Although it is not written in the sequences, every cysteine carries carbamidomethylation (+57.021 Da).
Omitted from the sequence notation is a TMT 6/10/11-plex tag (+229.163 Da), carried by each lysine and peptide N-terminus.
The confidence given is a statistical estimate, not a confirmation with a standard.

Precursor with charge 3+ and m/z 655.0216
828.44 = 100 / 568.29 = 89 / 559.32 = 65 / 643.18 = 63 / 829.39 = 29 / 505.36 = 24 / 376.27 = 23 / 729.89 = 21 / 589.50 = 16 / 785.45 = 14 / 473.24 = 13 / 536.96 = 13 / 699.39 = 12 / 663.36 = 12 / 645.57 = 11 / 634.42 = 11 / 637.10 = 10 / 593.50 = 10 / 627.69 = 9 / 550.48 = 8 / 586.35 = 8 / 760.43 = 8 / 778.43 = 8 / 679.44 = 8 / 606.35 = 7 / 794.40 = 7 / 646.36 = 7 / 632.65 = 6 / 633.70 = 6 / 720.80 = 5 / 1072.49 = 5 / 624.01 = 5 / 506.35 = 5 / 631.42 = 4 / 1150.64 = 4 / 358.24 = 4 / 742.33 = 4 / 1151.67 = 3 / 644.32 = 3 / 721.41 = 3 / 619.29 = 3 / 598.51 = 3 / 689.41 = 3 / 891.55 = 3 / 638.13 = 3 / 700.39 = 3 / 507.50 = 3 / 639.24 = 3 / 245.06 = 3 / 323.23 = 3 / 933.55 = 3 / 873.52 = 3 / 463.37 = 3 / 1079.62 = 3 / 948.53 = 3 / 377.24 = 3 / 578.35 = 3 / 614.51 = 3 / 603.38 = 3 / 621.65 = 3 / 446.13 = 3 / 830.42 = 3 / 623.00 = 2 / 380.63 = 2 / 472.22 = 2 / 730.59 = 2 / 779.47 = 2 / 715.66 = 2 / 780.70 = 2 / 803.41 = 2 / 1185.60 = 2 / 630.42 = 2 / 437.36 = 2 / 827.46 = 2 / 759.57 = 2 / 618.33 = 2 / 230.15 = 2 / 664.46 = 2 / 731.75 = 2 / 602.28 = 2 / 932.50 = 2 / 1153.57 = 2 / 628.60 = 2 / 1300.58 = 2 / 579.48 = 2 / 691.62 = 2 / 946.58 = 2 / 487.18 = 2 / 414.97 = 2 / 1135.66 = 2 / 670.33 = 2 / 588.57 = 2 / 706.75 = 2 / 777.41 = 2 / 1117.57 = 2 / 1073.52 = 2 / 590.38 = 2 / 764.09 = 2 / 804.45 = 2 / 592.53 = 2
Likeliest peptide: EQVLEPM(ox)LN(deam)GTEK [confident]
Mass error: +2.3 ppm
Explained intensity: 60%
Bond coverage: 10 of 12
Source protein: DNA topoisomerase 2-alpha (TOP2A, P11388)
Species: Homo sapiens
Fragment ions: 376.27 y1 | 505.36 y2 | 606.35 y3 | 663.36 y4 | 778.43 y5 | 891.55 y6 | 1135.66 y8 | 568.29 y8++ | 689.41 y10++ | 487.18 b2 | 586.35 b3 | 699.39 b4 | 828.44 b5 | 1072.49 b7 | 536.96 b7++ | 1185.60 b8 | 593.50 b8++ | 1300.58 b9 | 358.24 y1-H2O | 760.43 y5-H2O | 873.52 y6-H2O | 559.32 y8-H2O++ | 785.45 b12-H2O++ | 729.89 b11++ or y11-H2O++ | 377.24 y1 13C | 506.35 y2 13C | 664.46 y4 13C | 700.39 b4 13C | 779.47 y5 13C | 829.39 b5 13C | 1073.52 b7 13C

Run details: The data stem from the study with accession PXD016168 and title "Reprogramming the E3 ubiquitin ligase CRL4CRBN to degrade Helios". Source organism: Homo sapiens. The protease here was trypsin. Data were collected with CID fragmentation on Orbitrap Fusion Lumos. Fragment masses are of low resolution, good to about 0.5 m/z.